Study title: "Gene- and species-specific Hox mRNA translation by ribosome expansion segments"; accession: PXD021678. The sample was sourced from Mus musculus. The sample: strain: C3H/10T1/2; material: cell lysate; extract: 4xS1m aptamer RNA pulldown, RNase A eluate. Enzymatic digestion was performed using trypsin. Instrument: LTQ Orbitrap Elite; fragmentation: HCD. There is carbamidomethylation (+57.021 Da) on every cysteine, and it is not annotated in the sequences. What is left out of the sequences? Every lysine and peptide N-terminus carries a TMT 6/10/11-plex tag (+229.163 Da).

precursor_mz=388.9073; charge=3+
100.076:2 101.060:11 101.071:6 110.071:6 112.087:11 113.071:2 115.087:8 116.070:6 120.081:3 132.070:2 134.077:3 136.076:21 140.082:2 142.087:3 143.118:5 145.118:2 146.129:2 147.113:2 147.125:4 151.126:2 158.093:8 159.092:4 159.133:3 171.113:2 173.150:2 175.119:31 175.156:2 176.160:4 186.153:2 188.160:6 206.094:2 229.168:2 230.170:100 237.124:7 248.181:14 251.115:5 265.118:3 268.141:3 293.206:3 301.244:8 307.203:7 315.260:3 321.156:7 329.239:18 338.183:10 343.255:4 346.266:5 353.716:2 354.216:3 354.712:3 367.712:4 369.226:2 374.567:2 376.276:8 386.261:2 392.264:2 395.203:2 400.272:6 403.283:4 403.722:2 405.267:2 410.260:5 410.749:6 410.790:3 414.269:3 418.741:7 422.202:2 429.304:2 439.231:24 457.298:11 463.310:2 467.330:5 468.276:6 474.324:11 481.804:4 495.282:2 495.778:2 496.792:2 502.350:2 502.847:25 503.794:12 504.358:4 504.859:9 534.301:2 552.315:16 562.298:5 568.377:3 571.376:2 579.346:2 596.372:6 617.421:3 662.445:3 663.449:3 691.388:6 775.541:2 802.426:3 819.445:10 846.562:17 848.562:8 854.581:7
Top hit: VQRLTYR
How sure: very high, 99%
Modifications: only the fixed ones; Mass error: +2.0 ppm; Share of listed intensity explained: 49%; Protein match: Large ribosomal subunit protein eL34 (Rpl34, Q9D1R9); Species: Mus musculus; Observed mass: 1163.700 Da
Peak annotations: Q immonium 101.071, R-NH3 immonium 112.087, Y immonium 136.076, y1-NH3 158.093, y1 175.119, whole tag 230.170, a1 301.244, b3²⁺ 307.203, y2-NH3 321.156, b1 329.239, y2 338.183, y5²⁺ 354.712, b5-H2O²⁺ 405.267, b5²⁺ 414.269, y6²⁺ 418.741, y3-NH3 422.202, a2 429.304, y3 439.231, b2 457.298, y4-H2O 534.301, y4 552.315, b3-NH3 596.372, y5-NH3 691.388, y6-NH3 819.445